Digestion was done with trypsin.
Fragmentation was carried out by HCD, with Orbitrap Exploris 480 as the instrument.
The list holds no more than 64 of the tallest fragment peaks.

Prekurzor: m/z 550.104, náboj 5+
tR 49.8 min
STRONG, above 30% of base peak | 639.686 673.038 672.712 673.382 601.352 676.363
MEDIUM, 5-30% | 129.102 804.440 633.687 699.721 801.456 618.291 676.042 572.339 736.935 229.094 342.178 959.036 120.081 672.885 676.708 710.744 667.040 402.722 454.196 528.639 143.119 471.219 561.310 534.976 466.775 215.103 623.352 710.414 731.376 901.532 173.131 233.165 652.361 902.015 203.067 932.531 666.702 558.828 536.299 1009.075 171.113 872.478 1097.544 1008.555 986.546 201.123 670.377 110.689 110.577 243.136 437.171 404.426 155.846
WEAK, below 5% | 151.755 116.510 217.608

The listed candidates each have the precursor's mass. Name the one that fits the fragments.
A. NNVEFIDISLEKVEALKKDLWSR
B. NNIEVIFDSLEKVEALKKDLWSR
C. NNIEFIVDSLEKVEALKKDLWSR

Final answer: C, NNIEFIVDSLEKVEALKKDLWSR. Matched b and y ion counts: 13 for A, 17 for B and 22 for C.

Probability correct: 99%
What each peak is:
imm. F	120.081
internal SL-CO	173.131
internal SL	201.123
internal DS	203.067
internal VD	215.103
b2	229.094
internal IE	243.136
b3	342.178
y6++	402.722
b4-NH3	454.196
y7++	466.775
b4	471.219
y9++	558.828
y4	561.310
y14+++	572.339
y15+++	601.352
b5	618.291
y10++	623.352
y16+++	639.686
y17+++	672.712
y11++	672.885
y18+++	710.414
y18+++ iso1	710.744
b6	731.376
y12++	736.935
y13++	801.456
y6	804.440
y7	932.531
y16++	959.036
y17++	1008.555